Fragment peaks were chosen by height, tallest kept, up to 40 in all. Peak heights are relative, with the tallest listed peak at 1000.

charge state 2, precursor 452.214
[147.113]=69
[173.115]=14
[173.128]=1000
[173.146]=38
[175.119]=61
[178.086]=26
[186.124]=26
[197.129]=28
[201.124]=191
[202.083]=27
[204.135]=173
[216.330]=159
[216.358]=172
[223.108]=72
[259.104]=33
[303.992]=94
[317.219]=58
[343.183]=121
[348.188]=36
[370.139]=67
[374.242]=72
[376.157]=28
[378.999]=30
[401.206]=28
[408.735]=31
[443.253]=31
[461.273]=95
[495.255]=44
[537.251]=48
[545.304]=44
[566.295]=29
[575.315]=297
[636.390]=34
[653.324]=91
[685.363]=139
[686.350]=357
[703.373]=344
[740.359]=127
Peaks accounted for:
147.113 y1
223.108 a2
348.188 y3
495.255 y4
566.295 y5
653.324 y6
740.359 y7
Candidates, best first:
* YSSAFSNK (fairly high, 90%)
Calculated mass: 902.4134 Da; Share of listed intensity explained: 11%; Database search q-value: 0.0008; From protein: Tumor suppressor candidate 3 (tusc3, Q503W5); Residues: 71-78; Precursor neutral mass: 902.413 Da; Stretches of unproven order: S6-N7
Likely co-fragmented peptide: SLQNSGLGK/2 at m/z 452.25, with b2 201.124, y2 204.135, y3 317.219, y4 374.242, y5 461.273, y6 575.315, y7 703.373

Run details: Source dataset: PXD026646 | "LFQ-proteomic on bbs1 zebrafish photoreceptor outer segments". Organism: Danio rerio. Sample conditions: material: photoreceptor outer segments (retina); genotype: bbs1 knockout; time: adult, 5 months; extract: sucrose gradient enriched outer segments. Peptides were produced with trypsin as the protease. How were the spectra acquired? On Q Exactive HF, using HCD.